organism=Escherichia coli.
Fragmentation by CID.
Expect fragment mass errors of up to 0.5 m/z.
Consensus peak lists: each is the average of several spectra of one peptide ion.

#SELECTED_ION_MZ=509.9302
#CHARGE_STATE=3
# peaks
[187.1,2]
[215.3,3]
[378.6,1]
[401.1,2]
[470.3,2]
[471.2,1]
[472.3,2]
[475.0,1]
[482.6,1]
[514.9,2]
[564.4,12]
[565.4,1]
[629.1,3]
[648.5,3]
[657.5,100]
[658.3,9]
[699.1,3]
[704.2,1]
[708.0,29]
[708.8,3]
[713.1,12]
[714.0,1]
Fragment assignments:
| m/z | ion |
|---|---|
| 470.3 | y4 |
| 514.9 | y9 2+ |
| 564.4 | y10 2+ |
| 629.1 | y11 2+ |
| 657.5 | y12 2+ |
| 708.0 | y13 2+ |
| 215.3 | b2 |
| 648.5 | y12-H2O 2+ |
| 699.1 | y13-H2O 2+ |
Likeliest peptide: ITGEVSEQTIHSAR
Chance of being right: 0.99
Modified residues: none
Theoretical neutral mass: 1526.7689 Da
Share of listed intensity explained: 81%
Source protein: GTP cyclohydrolase 1 type 2 homolog (ybgI, P0AFP6)
Residues: 191-204
Species: Escherichia coli
Order not shown by the fragments: S6-I10, H11-R14